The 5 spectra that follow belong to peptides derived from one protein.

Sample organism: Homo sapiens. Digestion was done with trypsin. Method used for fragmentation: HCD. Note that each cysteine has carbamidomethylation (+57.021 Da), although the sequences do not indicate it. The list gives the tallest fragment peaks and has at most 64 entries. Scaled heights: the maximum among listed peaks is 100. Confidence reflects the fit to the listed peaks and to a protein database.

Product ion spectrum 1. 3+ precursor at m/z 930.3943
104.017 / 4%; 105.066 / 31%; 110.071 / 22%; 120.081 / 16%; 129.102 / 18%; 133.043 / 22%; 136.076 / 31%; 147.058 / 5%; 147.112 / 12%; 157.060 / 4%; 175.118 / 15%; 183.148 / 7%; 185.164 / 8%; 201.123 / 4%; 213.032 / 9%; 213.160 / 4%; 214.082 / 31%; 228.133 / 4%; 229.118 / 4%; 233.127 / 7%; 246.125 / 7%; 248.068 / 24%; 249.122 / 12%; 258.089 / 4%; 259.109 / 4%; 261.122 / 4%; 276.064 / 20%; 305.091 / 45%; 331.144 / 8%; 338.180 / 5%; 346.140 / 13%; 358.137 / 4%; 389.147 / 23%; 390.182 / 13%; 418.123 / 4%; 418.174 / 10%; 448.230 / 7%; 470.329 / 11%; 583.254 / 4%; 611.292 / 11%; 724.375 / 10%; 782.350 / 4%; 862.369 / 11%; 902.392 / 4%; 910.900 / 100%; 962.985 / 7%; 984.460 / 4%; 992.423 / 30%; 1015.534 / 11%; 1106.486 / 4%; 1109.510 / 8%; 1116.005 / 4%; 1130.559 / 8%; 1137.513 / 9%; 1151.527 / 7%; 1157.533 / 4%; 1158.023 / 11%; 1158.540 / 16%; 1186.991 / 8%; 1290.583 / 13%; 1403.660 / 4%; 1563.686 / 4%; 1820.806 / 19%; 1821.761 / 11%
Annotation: 175.118 -> y1 | 448.230 -> y3 | 611.292 -> y4 | 724.375 -> y5 | 1015.534 -> y7 | 1130.559 -> y8 | 1290.583 -> y9 | 1403.660 -> y10 | 1563.686 -> y11 | 782.350 -> y11^2 | 862.369 -> y12^2 | 1820.806 -> y13 | 910.900 -> y13^2 | 992.423 -> y14^2 | 1106.486 -> y16^2 | 248.068 -> b2 | 305.091 -> b3 | 418.174 -> b4 | 902.392 -> y13-NH3^2 | 201.123 -> int DL-CO | 229.118 -> int DL | 233.127 -> int YP-CO | 258.089 -> int PC | 261.122 -> int YP | 276.064 -> int CD | 331.144 -> int CGL | 389.147 -> int LCD | 133.043 -> imm(C(cam)) | 136.076 -> imm(Y)
Rank 1: SCGLCDLYPCCLCDYKLYCLR, probability 0.99

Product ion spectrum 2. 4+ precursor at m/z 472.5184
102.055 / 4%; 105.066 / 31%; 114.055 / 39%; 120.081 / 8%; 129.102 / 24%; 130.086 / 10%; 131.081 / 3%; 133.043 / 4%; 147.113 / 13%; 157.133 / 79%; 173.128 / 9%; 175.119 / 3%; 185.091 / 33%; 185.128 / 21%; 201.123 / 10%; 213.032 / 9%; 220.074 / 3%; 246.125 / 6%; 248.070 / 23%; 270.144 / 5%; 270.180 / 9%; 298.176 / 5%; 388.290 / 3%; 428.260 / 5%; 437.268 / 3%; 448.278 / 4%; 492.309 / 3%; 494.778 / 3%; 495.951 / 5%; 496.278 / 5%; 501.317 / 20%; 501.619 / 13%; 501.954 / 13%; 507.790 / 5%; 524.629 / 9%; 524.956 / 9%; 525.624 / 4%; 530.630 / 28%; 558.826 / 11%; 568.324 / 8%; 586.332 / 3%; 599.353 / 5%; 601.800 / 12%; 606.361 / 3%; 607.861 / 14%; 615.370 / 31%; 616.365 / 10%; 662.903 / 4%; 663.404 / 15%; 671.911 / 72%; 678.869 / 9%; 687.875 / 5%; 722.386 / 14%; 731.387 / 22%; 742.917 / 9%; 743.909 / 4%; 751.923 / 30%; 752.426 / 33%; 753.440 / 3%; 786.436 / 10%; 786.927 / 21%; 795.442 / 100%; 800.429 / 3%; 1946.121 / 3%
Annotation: 147.113 -> y1 | 388.290 -> y3 | 501.317 -> y8^2 | 558.826 -> y9^2 | 615.370 -> y10^2 | 671.911 -> y11^2 | 448.278 -> y11^3 | 751.923 -> y12^2 | 501.619 -> y12^3 | 795.442 -> y13^2 | 530.630 -> y13^3 | 568.324 -> y14^3 | 114.055 -> b1 | 185.091 -> b2 | 298.176 -> b3 | 129.102 -> y1-H2O | 130.086 -> y1-NH3 | 492.309 -> y8-H2O^2 | 606.361 -> y10-H2O^2 | 662.903 -> y11-H2O^2 | 663.404 -> y11-NH3^2 | 742.917 -> y12-H2O^2 | 786.436 -> y13-H2O^2 | 786.927 -> y13-NH3^2 | 270.180 -> a3 | 157.133 -> int AL-CO | 173.128 -> int LS-CO | 185.128 -> int AL | 201.123 -> int LS | 220.074 -> int SC-CO | 248.070 -> int SC | 133.043 -> imm(C(cam)) | 501.954 -> y12^3 iso1 | 752.426 -> y12^2 iso1
Rank 1: (+42.01)-AALSCLLDSVRRDIKK, probability 0.99

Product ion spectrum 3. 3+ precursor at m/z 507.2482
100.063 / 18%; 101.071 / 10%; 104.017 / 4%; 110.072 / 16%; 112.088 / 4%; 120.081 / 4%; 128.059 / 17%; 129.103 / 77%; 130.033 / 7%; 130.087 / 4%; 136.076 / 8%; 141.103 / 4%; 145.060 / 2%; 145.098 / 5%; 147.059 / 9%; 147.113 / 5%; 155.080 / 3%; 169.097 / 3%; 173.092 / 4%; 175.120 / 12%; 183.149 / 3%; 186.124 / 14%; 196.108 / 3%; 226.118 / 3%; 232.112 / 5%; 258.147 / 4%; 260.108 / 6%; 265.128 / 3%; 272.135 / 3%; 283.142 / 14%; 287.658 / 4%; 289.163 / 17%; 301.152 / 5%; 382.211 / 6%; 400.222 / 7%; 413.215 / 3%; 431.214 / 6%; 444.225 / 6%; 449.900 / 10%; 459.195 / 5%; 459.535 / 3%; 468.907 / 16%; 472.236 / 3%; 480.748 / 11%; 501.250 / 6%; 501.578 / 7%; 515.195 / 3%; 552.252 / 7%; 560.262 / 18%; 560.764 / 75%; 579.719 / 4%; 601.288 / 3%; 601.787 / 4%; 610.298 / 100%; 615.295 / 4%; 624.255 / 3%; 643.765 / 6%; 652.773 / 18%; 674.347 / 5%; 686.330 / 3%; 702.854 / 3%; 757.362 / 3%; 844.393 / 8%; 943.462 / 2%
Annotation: 175.120 -> y1 | 289.163 -> y2 | 287.658 -> y4^2 | 431.214 -> y7^2 | 480.748 -> y8^2 | 560.764 -> y9^2 | 610.298 -> y10^2 | 674.347 -> y11^2 | 449.900 -> y11^3 | 702.854 -> y12^2 | 468.907 -> y12^3 | 301.152 -> b3 | 400.222 -> b4 | 272.135 -> y2-NH3 | 686.330 -> y5-NH3 | 757.362 -> y6-NH3 | 844.393 -> y7-NH3 | 943.462 -> y8-NH3 | 472.236 -> y8-NH3^2 | 552.252 -> y9-NH3^2 | 601.288 -> y10-H2O^2 | 601.787 -> y10-NH3^2 | 283.142 -> b3-H2O | 382.211 -> b4-H2O | 145.060 -> a2 | 501.250 -> precursor-H2O^3 | 501.578 -> precursor-NH3^3 | 186.124 -> int GK | 232.112 -> int VC-CO | 258.147 -> int VSA | 260.108 -> int VC | 444.225 -> int SAER | 112.088 -> imm(R-NH3)
Rank 1: DGKVCVSAERENR, probability 0.99

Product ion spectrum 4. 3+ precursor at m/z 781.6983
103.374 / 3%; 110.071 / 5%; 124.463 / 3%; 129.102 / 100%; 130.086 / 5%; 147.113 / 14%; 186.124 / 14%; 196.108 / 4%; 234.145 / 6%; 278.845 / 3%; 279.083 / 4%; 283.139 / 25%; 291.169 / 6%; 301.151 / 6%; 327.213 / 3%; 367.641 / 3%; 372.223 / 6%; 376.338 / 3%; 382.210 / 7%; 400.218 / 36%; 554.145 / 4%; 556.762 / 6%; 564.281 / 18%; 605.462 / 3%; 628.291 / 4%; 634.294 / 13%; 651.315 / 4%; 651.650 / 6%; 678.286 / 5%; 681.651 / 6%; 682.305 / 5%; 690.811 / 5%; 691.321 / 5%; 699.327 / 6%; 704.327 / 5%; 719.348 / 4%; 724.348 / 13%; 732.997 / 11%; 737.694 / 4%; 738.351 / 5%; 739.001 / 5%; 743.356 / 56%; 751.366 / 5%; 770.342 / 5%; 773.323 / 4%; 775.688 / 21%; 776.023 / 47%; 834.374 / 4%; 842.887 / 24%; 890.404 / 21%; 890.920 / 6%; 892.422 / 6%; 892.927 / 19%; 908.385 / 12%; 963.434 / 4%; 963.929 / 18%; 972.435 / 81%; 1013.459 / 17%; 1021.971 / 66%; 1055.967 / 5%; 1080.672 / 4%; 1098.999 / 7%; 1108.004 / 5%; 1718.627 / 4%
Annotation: 147.113 -> y1 | 234.145 -> y2 | 291.169 -> y3 | 564.281 -> y5 | 556.762 -> y9^2 | 699.327 -> y11^2 | 842.887 -> y14^2 | 892.422 -> y15^2 | 972.435 -> y16^2 | 1021.971 -> y17^2 | 681.651 -> y17^3 | 724.348 -> y18^3 | 743.356 -> y19^3 | 301.151 -> b3 | 400.218 -> b4 | 751.366 -> b13^2 | 890.404 -> b15^2 | 1098.999 -> b19^2 | 129.102 -> y1-H2O | 130.086 -> y1-NH3 | 690.811 -> y11-NH3^2 | 834.374 -> y14-NH3^2 | 963.434 -> y16-H2O^2 | 963.929 -> y16-NH3^2 | 1013.459 -> y17-NH3^2 | 283.139 -> b3-H2O | 382.210 -> b4-H2O | 372.223 -> a4 | 775.688 -> precursor-H2O^3 | 776.023 -> precursor-NH3^3 | 186.124 -> int GK
Rank 1: DGKVCVSAERENRYDCLGSK, probability 0.99

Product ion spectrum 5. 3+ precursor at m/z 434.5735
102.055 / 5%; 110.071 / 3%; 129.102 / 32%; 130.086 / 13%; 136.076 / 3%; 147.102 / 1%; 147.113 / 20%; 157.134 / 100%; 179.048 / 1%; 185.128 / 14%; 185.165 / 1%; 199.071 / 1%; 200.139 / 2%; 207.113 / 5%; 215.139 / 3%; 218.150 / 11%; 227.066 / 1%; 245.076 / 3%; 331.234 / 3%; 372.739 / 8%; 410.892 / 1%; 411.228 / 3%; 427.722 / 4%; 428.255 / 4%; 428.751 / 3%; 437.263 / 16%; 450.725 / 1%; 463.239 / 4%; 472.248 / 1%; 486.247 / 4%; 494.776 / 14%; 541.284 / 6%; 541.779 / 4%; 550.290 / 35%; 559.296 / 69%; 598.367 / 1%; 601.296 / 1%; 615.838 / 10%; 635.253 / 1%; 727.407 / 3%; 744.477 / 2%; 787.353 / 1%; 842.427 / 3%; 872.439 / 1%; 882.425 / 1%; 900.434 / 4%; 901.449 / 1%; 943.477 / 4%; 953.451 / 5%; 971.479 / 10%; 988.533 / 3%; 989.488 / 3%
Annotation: 147.113 -> y1 | 218.150 -> y2 | 331.234 -> y3 | 744.477 -> y6 | 372.739 -> y6^2 | 437.263 -> y7^2 | 988.533 -> y8 | 494.776 -> y8^2 | 559.296 -> y9^2 | 615.838 -> y10^2 | 410.892 -> y10^3 | 185.128 -> b2 | 971.479 -> b8 | 486.247 -> b8^2 | 129.102 -> y1-H2O | 130.086 -> y1-NH3 | 200.139 -> y2-H2O | 598.367 -> y5-H2O | 428.255 -> y7-H2O^2 | 428.751 -> y7-NH3^2 | 550.290 -> y9-H2O^2 | 157.134 -> a2 | 943.477 -> a8 | 227.066 -> int ED-H2O | 245.076 -> int ED | 102.055 -> imm(E)
Rank 1: AIEDEKRELAK, probability 0.99

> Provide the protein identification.
Outer dense fiber protein 1 (ODF1, Q14990).

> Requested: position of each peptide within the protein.
AALSCLLDSVRRDIKK (2-17), SCGLCDLYPCCLCDYKLYCLR (64-84), AIEDEKRELAK (97-107), DGKVCVSAERENR (145-157), DGKVCVSAERENRYDCLGSK (145-164).

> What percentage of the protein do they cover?
In residues: 68 of 250, or 27%.